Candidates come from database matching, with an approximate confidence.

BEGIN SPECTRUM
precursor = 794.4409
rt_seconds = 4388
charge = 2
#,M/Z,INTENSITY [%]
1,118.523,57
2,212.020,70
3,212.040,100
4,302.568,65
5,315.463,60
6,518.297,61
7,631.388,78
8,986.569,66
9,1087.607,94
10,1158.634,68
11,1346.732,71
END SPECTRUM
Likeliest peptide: AAVTSATGNLALIETR (good, 90%)
Mods: none
Molecular formula: C67H118N20O24
Mass error: +2.8 ppm
Explained intensity: 55%
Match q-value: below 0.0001
Order not fixed by the main ion series: A1-V3, T4-S5, G8-A11, I13-R16
Peaks accounted for: y4 = 518.297 | y5 = 631.388 | y9 = 986.569 | y10 = 1087.607 | y11 = 1158.634 | y13 = 1346.732

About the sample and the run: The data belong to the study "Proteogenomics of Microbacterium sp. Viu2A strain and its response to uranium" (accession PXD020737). Sample from Microbacterium sp. Sample conditions: strain: Viu2A. The proteins were cleaved with trypsin. Source instrument: Q Exactive HF.